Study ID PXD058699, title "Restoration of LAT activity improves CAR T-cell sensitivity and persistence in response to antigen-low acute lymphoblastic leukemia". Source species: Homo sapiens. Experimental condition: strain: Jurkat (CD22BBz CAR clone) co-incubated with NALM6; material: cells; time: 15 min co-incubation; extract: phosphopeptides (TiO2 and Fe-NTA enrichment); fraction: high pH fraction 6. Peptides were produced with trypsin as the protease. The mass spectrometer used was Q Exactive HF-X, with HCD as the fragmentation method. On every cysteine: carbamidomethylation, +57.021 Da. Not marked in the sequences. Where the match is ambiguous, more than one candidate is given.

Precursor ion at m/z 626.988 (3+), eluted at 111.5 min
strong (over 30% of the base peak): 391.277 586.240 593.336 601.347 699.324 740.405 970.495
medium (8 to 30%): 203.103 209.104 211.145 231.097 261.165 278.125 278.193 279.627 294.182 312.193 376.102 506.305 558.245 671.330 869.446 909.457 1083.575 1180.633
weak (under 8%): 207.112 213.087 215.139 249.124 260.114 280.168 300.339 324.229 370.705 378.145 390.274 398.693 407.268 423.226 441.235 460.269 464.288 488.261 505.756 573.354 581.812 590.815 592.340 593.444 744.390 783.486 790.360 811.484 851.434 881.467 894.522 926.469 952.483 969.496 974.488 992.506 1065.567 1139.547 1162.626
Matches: {"HAS(+79.97)PILPITEFSDIPR(+6.02)": 0.99}
Cleavages seen: 12 of 15 | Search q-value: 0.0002 | From protein: Lamina-associated polypeptide 2, isoforms beta/gamma (TMPO, P42167) | Observed mass: 1877.942 Da | Stretches of unproven order: H1-A2, P4-I5, P15-R16
Assigned peaks: [(278.193, "y2"), (391.277, "y3"), (506.305, "y4"), (593.336, "y5"), (740.405, "y6"), (370.705, "y6^2"), (869.446, "y7"), (970.495, "y8"), (1083.575, "y9"), (1180.633, "y10"), (590.815, "y10^2"), (209.104, "b2"), (376.102, "b3"), (586.240, "b5"), (699.324, "b6"), (398.693, "b7^2"), (909.457, "b8"), (505.756, "b9^2"), (1139.547, "b10"), (261.165, "y2-NH3"), (851.434, "y7-H2O"), (952.483, "y8-H2O"), (1065.567, "y9-H2O"), (1162.626, "y10-H2O"), (581.812, "y10-H2O^2"), (278.125, "b3-H3PO4"), (488.261, "b5-H3PO4"), (601.347, "b6-H3PO4"), (811.484, "b8-H3PO4"), (992.506, "b9-H2O"), (558.245, "a5"), (671.330, "a6"), (881.467, "a8"), (203.103, "int. TE-CO"), (211.145, "int. PI"), (213.087, "int. TE-H2O"), (215.139, "int. IT"), (231.097, "int. TE"), (294.182, "int. PIT-H2O"), (312.193, "int. PIT"), (324.229, "int. PIL"), (378.145, "int. S(+79.97)PI"), (441.235, "int. PITE")]